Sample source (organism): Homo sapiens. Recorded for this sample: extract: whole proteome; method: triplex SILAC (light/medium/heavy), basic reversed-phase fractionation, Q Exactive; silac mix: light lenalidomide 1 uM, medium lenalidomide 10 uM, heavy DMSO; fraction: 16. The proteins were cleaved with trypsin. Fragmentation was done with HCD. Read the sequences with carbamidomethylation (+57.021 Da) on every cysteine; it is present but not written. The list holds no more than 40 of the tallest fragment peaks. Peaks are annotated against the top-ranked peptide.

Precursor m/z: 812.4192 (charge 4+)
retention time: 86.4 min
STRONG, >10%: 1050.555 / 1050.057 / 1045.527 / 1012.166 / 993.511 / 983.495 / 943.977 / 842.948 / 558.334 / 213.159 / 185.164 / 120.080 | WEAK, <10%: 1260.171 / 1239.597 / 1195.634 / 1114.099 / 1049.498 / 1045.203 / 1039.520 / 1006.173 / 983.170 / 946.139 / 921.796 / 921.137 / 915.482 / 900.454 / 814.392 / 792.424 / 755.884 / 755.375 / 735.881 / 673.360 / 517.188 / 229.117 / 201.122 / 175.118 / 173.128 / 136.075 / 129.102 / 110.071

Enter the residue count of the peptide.
It has 29 residues.

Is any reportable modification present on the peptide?
No modifications to list.

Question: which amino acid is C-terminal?
Arginine (R)

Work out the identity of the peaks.
a2 185.164 | y27+++ 1012.166 | b2 213.159 | y17++ 943.977 | y19++ M+1 1050.555 | y5 558.334 | y15++ 842.948 | y18++ 993.511 | y19++ 1050.057 | y13++ 735.881 | y8 915.482 | imm Y 136.075 | y28+++ 1045.203 | y20++ 1114.099 | y21++ 1195.634 | y24+++ 921.137 | y16++ 900.454 | y14++ 792.424 | y6 673.360 | y1 175.118 | int ID-CO 201.122 | int ID 229.117

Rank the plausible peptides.
LVSDANEQYKLVSDTIGQRVDEIDAAIQR
Estimated confidence: near certain, 99%
Other contenders: n/a

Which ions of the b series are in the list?
b2.